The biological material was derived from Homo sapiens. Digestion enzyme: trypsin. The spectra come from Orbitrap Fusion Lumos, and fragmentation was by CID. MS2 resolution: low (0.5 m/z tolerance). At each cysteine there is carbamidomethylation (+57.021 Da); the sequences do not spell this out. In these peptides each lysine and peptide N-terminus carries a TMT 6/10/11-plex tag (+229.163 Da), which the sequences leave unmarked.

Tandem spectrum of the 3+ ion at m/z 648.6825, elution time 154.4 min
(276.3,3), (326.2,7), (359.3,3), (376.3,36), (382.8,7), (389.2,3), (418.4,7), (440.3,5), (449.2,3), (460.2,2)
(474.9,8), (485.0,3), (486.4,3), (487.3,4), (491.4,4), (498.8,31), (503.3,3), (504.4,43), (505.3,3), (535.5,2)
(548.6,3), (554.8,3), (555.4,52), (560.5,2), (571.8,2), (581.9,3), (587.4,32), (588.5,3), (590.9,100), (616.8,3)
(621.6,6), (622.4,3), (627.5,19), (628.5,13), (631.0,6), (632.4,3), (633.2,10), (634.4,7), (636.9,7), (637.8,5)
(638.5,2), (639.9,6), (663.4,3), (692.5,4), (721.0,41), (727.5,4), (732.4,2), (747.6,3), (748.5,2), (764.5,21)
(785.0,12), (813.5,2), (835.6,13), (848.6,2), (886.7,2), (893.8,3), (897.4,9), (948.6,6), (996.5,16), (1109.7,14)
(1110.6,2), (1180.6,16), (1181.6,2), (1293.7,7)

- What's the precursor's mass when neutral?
  1943.026 Da, obtained as 3 × (m/z − 1.00728).

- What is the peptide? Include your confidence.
  #1 ESGCSFVLALM(ox)QK (prob. 99%)

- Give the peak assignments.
  - 376.3: y1
- 504.4: y2
- 326.2: y3^2+
- 764.5: y4
- 382.8: y4^2+
- 835.6: y5
- 948.6: y6
- 474.9: y6^2+
- 503.3: b3
- 663.4: b4
- 897.4: b6
- 449.2: b6^2+
- 996.5: b7
- 498.8: b7^2+
- 1109.7: b8
- 555.4: b8^2+
- 1180.6: b9
- 590.9: b9^2+
- 1293.7: b10
- 721.0: b11^2+
- 486.4: y2-H2O
- 633.2: y9-NH3^2+
- 732.4: b5-H2O
- 440.3: b6-H2O^2+
- 581.9: b9-H2O^2+
- 505.3: y2 M+1
- 1110.6: b8 M+1
- 1181.6: b9 M+1

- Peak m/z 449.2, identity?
  The signal at m/z 449.2 corresponds to b6^2+, namely the first 6 residues (ESGCSF), charge 2+.

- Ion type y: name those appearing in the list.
  y1, y2, y3, y4, y5 and y6.

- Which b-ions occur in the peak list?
  b3, b4, b6, b7, b8, b9, b10 and b11.